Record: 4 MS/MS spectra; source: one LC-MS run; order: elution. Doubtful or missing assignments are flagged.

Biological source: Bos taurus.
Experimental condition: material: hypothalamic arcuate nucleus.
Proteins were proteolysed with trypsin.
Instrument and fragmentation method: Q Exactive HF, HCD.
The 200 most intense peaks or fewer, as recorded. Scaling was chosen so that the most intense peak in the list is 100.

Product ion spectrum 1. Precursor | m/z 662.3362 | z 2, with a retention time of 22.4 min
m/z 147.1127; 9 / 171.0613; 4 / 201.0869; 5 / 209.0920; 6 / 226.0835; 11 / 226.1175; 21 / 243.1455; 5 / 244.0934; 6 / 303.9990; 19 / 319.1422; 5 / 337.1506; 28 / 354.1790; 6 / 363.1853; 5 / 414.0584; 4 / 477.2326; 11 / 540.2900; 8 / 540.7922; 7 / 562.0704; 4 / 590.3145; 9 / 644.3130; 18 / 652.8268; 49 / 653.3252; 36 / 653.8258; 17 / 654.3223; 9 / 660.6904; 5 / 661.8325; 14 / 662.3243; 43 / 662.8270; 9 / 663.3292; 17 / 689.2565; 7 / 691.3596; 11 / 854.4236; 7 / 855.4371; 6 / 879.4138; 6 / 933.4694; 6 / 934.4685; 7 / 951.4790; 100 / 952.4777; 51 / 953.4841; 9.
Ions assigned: 147.11 y1 +K, 363.19 y3 +SE, 477.23 y4 +N, 590.31 y5 +L, 691.36 y6 +T, 854.42 y7 +Y, 951.48 y8 +P, 540.29 y9^2+ +K, 244.09 b2 +EN, 933.47 y8-18, 226.08 b2-18, 354.18 b3-18, 652.83 precursor-18^2+, 661.83 precursor^2+, 243.15 internal-NK, 540.79 y9^2+ isotope, 653.33 precursor-18^2+ isotope, 653.83 precursor-18^2+ 2nd isotope, 654.32 precursor-18^2+ 3rd isotope, 934.47 y8-18 isotope, 952.48 y8 isotope, 953.48 y8 2nd isotope
Call: ENKPYTLNSEK isolated at M+1 (high, 99%)

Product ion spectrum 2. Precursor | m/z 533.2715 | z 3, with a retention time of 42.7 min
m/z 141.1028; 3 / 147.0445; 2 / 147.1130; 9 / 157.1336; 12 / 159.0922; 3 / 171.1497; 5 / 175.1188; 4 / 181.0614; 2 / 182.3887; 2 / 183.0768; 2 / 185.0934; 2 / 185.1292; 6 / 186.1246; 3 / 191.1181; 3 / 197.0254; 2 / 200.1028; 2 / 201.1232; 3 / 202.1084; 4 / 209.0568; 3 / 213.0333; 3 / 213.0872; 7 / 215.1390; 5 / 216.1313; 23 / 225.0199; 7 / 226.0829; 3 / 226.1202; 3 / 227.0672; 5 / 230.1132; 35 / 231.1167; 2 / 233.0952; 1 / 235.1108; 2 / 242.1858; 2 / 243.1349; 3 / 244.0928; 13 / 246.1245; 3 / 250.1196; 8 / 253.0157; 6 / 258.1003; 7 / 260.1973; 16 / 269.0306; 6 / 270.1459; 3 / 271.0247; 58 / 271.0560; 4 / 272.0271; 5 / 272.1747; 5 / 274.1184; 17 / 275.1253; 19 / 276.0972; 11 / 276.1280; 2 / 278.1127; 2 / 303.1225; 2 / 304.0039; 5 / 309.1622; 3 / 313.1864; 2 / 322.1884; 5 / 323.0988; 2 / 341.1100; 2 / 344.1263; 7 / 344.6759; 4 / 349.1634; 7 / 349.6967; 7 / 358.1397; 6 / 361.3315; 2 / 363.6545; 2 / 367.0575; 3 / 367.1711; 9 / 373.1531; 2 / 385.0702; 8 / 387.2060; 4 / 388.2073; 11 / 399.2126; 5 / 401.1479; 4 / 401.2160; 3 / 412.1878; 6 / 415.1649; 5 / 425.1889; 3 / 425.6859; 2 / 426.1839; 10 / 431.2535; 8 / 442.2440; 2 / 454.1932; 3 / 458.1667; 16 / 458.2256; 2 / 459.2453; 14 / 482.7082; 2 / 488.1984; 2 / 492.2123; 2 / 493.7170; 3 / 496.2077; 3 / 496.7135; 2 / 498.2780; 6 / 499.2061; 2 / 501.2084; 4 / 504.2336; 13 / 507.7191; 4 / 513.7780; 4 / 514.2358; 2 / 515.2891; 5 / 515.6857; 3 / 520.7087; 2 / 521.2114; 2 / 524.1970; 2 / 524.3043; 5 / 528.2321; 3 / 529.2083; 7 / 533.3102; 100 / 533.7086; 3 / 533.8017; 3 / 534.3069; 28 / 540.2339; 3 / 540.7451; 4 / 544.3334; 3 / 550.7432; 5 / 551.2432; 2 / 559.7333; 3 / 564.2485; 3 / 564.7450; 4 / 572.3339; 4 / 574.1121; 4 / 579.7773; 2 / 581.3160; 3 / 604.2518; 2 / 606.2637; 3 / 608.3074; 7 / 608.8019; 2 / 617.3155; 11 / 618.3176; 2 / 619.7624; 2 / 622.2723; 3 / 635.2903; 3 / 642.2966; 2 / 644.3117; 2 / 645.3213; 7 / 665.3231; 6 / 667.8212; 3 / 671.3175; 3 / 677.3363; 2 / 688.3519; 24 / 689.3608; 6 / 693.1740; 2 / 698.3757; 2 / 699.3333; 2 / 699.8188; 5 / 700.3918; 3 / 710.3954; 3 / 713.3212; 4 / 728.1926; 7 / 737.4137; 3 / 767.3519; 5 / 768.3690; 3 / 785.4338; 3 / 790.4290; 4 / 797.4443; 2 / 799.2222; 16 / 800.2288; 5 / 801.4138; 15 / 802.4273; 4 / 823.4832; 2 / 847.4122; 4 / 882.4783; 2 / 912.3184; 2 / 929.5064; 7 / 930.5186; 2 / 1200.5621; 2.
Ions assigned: 175.12 y1 +R, 202.11 y4^2+ +GNG, 387.21 y8^2+, 929.51 y9 +R, 513.78 y10^2+ +P, 244.09 b3 +GGE, 358.14 b5 +GG, 514.24 b6 +R, 226.08 b3-18, 617.32 b14-18^2+
Call: GGEGGRGPREGLAGNGR isolated at M+1 (low, 50%)

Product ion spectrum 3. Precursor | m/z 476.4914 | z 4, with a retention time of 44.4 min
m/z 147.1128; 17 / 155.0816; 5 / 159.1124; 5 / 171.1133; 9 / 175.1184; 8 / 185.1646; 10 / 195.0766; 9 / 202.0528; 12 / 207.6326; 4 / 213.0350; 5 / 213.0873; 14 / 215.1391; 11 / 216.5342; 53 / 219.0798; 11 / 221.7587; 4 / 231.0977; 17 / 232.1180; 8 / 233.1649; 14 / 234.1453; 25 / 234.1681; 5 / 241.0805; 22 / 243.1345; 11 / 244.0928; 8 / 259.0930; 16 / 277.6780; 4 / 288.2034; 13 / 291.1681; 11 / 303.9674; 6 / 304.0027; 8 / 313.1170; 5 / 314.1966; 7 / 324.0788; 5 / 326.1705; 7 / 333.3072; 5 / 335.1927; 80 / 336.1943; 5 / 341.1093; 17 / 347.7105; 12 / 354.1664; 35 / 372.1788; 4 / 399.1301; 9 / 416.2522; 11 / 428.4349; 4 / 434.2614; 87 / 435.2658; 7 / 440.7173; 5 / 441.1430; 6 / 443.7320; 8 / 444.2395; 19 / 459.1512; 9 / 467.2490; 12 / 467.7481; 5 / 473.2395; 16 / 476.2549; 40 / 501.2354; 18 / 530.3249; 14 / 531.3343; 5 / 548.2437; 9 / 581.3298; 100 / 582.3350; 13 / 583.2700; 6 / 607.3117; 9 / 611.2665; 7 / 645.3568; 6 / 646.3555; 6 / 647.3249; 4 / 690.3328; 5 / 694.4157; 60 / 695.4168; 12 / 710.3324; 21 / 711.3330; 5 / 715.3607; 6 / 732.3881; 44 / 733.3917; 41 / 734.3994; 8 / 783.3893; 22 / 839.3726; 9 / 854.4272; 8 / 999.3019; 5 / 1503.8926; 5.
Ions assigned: 175.12 y1 +R, 288.20 y2 +L, 694.42 y5 +KMF, 347.71 y5^2+, 715.36 y12^2+, 326.17 b3 +EPV, 473.24 b4 +F, 695.42 y5 isotope
Call: EPVFSAEEGYVKMFLR isolated at M+1 (low, 40%); LTGSWGPWRQENGVTSK (very low, 30%)
More than one sequence is compatible with the scan.

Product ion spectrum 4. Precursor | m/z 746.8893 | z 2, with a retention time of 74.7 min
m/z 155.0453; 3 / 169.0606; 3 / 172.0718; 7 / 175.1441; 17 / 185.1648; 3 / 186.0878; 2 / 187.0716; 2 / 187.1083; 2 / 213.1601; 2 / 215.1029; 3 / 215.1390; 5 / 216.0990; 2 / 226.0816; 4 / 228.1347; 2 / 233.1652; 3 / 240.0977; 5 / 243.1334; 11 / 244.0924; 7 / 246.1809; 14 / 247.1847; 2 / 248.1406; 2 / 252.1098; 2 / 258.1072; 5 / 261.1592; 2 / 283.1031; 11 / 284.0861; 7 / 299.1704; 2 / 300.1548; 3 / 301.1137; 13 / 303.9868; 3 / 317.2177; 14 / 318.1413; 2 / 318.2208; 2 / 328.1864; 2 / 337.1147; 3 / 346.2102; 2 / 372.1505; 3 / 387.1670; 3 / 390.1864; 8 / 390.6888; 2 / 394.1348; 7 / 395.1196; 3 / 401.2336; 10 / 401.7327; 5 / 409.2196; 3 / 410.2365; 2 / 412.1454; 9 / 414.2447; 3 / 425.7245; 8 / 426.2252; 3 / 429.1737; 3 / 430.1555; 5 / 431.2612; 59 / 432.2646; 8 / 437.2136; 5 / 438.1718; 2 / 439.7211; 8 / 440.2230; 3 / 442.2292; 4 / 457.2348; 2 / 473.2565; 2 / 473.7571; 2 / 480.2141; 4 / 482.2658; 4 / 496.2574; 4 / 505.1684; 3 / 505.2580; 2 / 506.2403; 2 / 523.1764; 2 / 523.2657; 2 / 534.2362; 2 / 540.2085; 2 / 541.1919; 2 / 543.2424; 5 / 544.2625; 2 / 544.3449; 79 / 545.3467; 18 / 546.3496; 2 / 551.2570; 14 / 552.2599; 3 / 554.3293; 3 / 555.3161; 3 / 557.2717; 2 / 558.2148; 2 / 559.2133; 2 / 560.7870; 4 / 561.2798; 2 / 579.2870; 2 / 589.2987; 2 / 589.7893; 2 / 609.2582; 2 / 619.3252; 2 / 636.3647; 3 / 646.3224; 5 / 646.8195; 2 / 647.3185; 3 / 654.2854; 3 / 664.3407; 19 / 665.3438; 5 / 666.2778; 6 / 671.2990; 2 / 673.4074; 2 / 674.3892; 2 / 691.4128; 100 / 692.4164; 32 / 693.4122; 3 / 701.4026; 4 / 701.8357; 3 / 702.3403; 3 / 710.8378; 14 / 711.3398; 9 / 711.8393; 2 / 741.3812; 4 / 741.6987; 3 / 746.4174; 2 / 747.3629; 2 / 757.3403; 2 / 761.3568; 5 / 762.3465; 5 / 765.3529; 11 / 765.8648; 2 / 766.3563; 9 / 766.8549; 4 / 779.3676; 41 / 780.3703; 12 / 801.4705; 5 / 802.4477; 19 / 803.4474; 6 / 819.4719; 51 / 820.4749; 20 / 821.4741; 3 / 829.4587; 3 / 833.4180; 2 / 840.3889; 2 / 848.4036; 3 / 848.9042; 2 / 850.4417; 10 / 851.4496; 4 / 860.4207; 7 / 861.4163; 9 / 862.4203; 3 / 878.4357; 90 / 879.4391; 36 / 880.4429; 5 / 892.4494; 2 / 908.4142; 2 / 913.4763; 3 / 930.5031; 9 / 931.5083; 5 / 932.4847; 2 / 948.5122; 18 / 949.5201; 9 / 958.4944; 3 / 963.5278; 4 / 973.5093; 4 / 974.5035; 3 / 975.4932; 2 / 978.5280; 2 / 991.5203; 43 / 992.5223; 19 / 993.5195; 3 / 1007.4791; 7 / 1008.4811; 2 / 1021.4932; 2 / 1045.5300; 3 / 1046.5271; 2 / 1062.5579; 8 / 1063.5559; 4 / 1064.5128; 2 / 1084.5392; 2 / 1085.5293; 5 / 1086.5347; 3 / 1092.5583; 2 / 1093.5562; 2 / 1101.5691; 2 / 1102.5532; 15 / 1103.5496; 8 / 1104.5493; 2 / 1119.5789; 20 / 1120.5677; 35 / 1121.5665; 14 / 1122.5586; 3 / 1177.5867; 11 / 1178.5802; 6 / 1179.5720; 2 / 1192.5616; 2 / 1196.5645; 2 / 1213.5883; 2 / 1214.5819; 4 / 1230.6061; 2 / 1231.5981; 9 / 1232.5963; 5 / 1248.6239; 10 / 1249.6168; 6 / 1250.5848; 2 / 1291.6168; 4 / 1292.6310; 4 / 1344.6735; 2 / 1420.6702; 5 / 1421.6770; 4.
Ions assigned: none
Call: no peptide assigned